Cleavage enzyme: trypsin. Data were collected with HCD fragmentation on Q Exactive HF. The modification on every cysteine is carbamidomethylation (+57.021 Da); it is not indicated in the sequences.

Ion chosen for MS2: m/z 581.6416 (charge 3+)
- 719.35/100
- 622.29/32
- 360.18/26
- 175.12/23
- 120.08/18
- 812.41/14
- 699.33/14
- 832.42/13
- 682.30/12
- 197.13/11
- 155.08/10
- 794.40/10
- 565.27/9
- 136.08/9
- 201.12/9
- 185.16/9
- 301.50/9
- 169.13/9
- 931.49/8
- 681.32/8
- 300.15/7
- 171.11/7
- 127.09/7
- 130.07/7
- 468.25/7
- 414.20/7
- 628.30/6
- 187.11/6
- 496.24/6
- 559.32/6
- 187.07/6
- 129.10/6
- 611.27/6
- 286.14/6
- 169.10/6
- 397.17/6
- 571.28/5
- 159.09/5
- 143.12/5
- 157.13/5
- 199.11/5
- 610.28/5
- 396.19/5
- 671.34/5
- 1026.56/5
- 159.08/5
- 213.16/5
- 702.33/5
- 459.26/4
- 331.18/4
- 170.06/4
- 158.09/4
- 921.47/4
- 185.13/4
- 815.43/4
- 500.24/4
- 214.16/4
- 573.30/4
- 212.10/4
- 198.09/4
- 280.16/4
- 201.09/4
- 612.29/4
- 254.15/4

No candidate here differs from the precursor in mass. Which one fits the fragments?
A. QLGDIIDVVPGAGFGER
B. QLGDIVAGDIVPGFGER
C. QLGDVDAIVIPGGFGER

C, sequence QLGDVDAIVIPGGFGER. Ion matches (b and y): 3 for A, 3 for B and 11 for C.

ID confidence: 0.99
Interpreted peaks:
120.08,imm. F
127.09,int. PG-CO
143.12,int. LG-CO
155.08,int. PG
157.13,int. AI-CO
158.09,y1-NH3
159.08,int. DA-CO
171.11,int. LG
175.12,y1
185.13,int. AI
185.16,int. IV-CO
187.07,int. DA
212.10,int. PGG
213.16,int. IV
214.16,a2
286.14,int. LGD
300.15,int. DAI
360.18,y7 2+
396.19,b4-H2O
397.17,b4-NH3
414.20,b4
496.24,b5-NH3
565.27,y5
610.28,b6-H2O
611.27,b6-NH3
622.29,y6
628.30,b6
681.32,b7-H2O
682.30,b7-NH3
699.33,b7
702.33,y7-NH3
719.35,y7
794.40,b8-H2O
812.41,b8
832.42,y8
931.49,y9
1026.56,y10-H2O